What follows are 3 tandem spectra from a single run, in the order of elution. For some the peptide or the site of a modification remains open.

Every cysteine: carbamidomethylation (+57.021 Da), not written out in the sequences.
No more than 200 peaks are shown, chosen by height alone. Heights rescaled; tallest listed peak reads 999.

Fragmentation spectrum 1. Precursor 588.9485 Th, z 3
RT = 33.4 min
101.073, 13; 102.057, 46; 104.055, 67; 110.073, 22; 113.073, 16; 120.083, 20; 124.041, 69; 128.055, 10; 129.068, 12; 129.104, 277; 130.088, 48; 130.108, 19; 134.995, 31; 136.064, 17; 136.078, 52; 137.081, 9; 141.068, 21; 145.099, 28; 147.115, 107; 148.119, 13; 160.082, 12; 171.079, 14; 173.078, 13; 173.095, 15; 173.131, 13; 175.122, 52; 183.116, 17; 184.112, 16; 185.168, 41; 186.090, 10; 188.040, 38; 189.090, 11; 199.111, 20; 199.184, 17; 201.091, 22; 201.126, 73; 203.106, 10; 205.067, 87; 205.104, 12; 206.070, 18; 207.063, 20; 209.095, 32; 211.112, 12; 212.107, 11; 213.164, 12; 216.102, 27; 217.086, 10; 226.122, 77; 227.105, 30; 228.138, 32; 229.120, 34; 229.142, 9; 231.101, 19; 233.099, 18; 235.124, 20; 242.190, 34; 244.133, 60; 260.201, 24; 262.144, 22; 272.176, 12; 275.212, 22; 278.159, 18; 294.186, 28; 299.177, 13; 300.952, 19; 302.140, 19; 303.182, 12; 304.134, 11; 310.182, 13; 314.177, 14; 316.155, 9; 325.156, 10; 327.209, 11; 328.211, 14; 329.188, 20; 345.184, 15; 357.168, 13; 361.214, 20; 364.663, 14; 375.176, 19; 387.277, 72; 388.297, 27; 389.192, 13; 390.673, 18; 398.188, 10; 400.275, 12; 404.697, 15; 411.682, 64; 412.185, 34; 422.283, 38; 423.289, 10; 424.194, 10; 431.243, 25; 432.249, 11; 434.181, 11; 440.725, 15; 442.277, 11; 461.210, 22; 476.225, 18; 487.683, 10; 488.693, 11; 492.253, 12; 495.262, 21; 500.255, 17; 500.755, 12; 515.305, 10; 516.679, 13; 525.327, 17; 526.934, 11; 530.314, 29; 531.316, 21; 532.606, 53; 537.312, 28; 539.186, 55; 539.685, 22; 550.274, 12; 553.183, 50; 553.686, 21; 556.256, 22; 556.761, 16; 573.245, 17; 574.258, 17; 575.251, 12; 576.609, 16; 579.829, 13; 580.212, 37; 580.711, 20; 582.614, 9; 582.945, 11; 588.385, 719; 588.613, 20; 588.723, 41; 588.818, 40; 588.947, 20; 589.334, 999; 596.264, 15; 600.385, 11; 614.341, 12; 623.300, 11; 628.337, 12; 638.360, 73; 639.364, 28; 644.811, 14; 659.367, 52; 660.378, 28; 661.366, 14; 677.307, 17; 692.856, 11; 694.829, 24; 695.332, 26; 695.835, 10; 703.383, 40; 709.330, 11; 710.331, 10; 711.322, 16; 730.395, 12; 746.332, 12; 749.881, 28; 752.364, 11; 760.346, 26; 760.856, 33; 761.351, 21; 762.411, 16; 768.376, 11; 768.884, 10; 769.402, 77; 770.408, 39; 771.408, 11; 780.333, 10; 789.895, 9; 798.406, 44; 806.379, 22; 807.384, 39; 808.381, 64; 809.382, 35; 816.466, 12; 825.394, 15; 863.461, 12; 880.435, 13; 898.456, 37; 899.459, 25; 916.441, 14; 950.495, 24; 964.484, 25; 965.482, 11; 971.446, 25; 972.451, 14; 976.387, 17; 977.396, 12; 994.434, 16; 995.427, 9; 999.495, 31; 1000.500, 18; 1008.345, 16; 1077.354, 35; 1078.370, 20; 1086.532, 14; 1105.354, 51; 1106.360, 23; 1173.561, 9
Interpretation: DKMTNSSTEMTDKFK as its M+2 isotope
Posterior probability: 99%
Formula: C72H119N19O28S2 | Calculated mass: 1761.7913 Da | Intensity explained: 22% | Cleavages seen: 12 of 14
Assigned peaks: 102.057: E immonium, 104.055: M immonium, 120.083: F immonium, 129.104: y_1-H2O, 130.088: y_1-NH3, 130.108: y_1-H2O+i, 147.115: y_1, 148.119: y_1+i, 226.122: b_2-H2O, 227.105: b_2-NH3, 244.133: b_2, 294.186: y_2, 345.184: TDK internal, 357.168: b_3-H2O, 375.176: b_3, 422.283: y_3, 423.289: y_3+i, 424.194: b_8-H2O²⁺, 440.725: y_7-H2O²⁺, 476.225: b_4, 492.253: TDKF internal, 500.255: y_8²⁺, 500.755: y_8²⁺+i, 537.312: y_4, 573.245: b_5-NH3, 638.360: y_5, 639.364: y_5+i, 677.307: b_6, 694.829: y_12²⁺, 695.332: y_12²⁺+i, 695.835: y_12²⁺+2i, 746.332: b_7-H2O, 769.402: y_6, 770.408: y_6+i, 771.408: y_6+2i, 880.435: y_7-H2O, 994.434: b_9, 999.495: y_8, 1000.500: y_8+i, 1086.532: y_9, 1173.561: y_10

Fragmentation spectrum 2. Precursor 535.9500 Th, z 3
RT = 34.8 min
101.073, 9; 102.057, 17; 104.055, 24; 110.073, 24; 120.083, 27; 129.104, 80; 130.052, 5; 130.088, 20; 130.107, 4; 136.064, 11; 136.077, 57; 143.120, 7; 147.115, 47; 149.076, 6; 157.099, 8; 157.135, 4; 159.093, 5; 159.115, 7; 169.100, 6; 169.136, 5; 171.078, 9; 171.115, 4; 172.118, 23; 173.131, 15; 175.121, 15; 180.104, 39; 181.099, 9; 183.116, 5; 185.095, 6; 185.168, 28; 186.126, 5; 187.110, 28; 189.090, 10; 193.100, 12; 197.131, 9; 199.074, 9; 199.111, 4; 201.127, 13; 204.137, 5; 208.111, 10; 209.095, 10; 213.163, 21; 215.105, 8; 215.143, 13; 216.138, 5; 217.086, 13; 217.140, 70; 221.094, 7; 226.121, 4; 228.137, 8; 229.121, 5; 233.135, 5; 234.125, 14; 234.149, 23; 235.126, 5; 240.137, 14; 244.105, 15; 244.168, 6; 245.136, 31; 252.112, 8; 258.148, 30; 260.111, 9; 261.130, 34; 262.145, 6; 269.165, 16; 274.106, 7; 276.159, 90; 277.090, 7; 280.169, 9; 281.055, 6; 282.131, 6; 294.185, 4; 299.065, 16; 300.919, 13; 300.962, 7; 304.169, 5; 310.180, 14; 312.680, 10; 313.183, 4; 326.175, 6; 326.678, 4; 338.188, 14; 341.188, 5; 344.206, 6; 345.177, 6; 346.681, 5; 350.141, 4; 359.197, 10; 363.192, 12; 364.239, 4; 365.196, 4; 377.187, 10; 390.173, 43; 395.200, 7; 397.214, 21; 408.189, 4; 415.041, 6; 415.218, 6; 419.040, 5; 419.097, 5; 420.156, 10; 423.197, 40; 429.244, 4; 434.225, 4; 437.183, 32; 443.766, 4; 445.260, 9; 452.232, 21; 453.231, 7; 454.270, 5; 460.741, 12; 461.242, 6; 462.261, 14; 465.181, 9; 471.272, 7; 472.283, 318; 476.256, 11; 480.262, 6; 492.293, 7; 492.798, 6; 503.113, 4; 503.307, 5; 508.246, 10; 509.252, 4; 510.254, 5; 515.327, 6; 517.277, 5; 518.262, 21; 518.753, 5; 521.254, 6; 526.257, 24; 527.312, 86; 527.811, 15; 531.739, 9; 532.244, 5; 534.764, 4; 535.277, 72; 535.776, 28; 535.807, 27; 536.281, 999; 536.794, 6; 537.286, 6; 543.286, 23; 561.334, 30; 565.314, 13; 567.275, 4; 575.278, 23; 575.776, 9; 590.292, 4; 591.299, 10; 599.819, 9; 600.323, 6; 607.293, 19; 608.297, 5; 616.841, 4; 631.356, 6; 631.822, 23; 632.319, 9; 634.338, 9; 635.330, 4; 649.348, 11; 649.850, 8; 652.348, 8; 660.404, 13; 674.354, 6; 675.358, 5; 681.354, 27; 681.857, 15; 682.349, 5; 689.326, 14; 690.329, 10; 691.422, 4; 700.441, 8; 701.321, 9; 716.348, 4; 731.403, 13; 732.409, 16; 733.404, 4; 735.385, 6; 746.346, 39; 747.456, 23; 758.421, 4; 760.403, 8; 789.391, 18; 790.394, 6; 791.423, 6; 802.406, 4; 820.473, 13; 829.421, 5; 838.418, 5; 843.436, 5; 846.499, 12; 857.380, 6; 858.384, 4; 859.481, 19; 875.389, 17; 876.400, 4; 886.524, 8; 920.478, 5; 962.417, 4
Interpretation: MIVLNN[Deamidated]GQKPM[Oxidation]STR
Posterior probability: 65%
Assigned peaks: 101.073: Q immonium, 104.055: M immonium, 175.121: y_1, 217.140: a_2, 245.136: b_2, 344.206: b_3, 359.197: y_6-H2O²⁺, 452.232: y_8-NH3²⁺, 460.741: y_8²⁺, 461.242: y_8²⁺+i, 518.262: y_9²⁺, 575.278: y_10²⁺, 575.776: y_10²⁺+i, 599.819: y_11-CH4SO²⁺, 600.323: y_11-CH4SO²⁺+i, 607.293: y_5, 608.297: y_5+i, 631.822: y_11²⁺, 632.319: y_11²⁺+i, 681.354: y_12²⁺, 681.857: y_12²⁺+i, 735.385: y_6, 920.478: y_8

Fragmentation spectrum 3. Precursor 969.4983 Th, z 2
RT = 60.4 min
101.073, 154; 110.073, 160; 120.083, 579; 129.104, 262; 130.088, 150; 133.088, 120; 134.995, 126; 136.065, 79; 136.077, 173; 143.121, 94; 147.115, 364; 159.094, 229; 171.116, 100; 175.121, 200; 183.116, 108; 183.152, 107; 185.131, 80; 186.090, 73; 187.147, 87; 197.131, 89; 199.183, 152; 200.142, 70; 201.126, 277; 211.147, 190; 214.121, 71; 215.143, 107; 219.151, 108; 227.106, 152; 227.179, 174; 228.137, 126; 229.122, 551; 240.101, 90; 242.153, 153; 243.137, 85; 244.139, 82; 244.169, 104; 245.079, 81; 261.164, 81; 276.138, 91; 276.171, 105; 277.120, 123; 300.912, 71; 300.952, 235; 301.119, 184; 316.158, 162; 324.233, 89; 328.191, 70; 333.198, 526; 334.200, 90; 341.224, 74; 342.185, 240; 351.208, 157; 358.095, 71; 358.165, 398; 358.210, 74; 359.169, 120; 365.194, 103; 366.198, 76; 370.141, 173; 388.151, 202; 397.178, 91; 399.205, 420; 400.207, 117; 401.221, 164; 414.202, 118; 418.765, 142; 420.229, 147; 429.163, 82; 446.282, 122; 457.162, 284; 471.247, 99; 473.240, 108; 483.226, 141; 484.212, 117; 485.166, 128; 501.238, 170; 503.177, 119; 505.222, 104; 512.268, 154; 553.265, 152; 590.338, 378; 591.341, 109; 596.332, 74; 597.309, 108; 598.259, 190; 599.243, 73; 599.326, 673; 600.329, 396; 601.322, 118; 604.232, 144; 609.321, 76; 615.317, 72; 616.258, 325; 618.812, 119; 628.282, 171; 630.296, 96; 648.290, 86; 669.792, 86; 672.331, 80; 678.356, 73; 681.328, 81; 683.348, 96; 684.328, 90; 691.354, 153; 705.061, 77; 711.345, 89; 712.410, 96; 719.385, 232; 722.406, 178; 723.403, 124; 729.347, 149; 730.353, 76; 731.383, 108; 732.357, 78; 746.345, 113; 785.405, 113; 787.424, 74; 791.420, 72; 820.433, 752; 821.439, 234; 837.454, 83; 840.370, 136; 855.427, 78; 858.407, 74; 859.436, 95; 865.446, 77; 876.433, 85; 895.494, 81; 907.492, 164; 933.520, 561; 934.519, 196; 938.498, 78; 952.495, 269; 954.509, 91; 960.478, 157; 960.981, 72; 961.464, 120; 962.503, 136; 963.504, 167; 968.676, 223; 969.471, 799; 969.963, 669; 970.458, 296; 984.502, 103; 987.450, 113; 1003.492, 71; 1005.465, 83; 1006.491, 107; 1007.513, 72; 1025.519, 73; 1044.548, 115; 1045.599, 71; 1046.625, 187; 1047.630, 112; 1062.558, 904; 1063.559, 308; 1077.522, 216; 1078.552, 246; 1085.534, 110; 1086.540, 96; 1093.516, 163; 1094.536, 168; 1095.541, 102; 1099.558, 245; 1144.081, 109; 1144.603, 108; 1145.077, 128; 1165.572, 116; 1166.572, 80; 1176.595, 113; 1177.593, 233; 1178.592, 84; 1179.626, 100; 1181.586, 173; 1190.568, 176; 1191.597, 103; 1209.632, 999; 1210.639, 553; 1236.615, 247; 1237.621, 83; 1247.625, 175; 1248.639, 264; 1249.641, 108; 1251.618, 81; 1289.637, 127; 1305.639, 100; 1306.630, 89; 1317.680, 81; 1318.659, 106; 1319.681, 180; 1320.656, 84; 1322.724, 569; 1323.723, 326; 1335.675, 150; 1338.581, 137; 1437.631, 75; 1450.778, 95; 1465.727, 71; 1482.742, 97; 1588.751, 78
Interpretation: IDSN[Deamidated]GQLFEITEGSIWK
Posterior probability: 95%
Formula: C87H132N20O30 | Calculated mass: 1936.9418 Da | Intensity explained: 36% | Cleavages seen: 13 of 16
Assigned peaks: 101.073: Q immonium, 120.083: F immonium, 129.104: y_1-H2O, 130.088: y_1-NH3, 147.115: y_1, 159.094: W immonium, 201.126: a_2, 229.122: b_2, 301.119: N[Deamidated]GQ internal, 316.158: b_3, 333.198: y_2, 334.200: y_2+i, 388.151: SN[Deamidated]GQ internal, 414.202: N[Deamidated]GQL internal, 446.282: y_3, 590.338: y_5, 591.341: y_5+i, 598.259: b_6-H2O, 599.243: b_6-NH3, 616.258: b_6, 711.345: b_7-H2O, 719.385: y_6, 729.347: b_7, 730.353: b_7+i, 820.433: y_7, 821.439: y_7+i, 855.427: y_15²⁺, 858.407: b_8-H2O, 876.433: b_8, 933.520: y_8, 934.519: y_8+i, 960.478: parent-H2O²⁺, 960.981: parent-H2O²⁺+i, 987.450: b_9-H2O, 1005.465: b_9, 1044.548: y_9-H2O, 1062.558: y_9, 1063.559: y_9+i, 1209.632: y_10, 1210.639: y_10+i, 1322.724: y_11, 1323.723: y_11+i, 1450.778: y_12, 1588.751: b_15-NH3

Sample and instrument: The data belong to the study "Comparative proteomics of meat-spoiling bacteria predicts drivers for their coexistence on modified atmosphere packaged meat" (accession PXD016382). Sample details: material: bacterial cells; medium: meat simulation medium; time: exponential growth phase. Protease used: trypsin. Data were collected with HCD fragmentation on Q Exactive HF-X.